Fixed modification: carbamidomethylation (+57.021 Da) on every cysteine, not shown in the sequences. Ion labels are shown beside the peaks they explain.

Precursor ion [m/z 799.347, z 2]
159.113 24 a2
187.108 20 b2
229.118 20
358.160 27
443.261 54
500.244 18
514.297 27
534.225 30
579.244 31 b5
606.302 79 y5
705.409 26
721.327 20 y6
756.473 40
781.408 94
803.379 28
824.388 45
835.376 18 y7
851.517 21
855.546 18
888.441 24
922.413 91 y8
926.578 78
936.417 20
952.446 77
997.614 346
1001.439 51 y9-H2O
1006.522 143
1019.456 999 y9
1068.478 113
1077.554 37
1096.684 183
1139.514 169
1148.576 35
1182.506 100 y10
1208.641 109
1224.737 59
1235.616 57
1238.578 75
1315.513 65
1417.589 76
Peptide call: SVDNYPSNDCLGTR, very strong
Theoretical neutral mass: 1596.6838 Da
Matched intensity: 40%
Neutral mass: 1596.679 Da
Another precursor seems to contribute: SVANQVAAVRPDLKK, 2+, precursor 798.47. Ions: b5 = 500.244; y6 = 756.473; y7 = 855.546; y8 = 926.578; y9 = 997.614; y10 = 1096.684; b12 = 1208.641; y11 = 1224.737

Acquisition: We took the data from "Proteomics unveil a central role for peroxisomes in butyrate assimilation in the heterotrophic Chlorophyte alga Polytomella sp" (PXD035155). The sample under study is from Polytomella sp. SAG 198.80. Conditions of this sample: strain: SAG 198.80; material: cells; medium: HBP medium with butyrate (1 gC/L); time: exponential growth phase. Enzyme used for proteolysis: trypsin. Spectra from Q Exactive HF.